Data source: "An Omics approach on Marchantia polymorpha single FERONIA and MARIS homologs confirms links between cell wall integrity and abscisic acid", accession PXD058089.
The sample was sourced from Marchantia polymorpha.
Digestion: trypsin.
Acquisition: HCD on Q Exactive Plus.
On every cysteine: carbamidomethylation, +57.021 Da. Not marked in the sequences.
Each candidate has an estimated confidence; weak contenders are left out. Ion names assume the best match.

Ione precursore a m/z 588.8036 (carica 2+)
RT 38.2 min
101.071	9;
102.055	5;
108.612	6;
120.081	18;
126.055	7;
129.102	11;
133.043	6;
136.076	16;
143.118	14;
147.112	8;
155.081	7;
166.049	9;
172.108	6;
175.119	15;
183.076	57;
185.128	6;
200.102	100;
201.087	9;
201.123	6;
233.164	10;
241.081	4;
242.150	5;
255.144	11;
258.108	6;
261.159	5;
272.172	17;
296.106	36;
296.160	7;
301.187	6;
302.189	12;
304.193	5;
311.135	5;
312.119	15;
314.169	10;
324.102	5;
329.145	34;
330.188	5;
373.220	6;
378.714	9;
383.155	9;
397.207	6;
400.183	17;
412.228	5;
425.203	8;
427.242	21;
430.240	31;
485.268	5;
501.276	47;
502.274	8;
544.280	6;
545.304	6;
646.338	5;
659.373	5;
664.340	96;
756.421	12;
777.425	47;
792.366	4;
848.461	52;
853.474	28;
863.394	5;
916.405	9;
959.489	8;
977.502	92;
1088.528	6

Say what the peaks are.
y1+ at 175.119; y2+ at 272.172; y3+ at 373.220; y4+ at 430.240; y5+ at 501.276; y6+ at 664.340; y7+ at 777.425; y8+ at 848.461; y9+ at 977.502; b2+ at 200.102; b3+ at 329.145; b4+ at 400.183; y2-NH3+ at 255.144; y4-H2O+ at 412.228; y9-H2O+ at 959.489; y10-NH3+ at 1088.528; y10-H2O++ at 544.280; b2-NH3+ at 183.076; b3-H2O+ at 311.135; b3-NH3+ at 312.119; b4-NH3+ at 383.155; a2+ at 172.108; internal-AL at 185.128; internal-EA at 201.087; internal-QE at 258.108; internal-EAL-H2O at 296.160; internal-EAL at 314.169; immonium Q at 101.071; immonium E at 102.055; immonium Y at 136.076

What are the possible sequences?
AQEALYAGTPR (secure)

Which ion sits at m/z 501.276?
Peak m/z 501.276 -> y5+: the last 5 residues (AGTPR), charge 1+.

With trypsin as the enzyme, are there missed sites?
None were missed.

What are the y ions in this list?
y1, y2, y3, y4, y5, y6, y7, y8 and y9.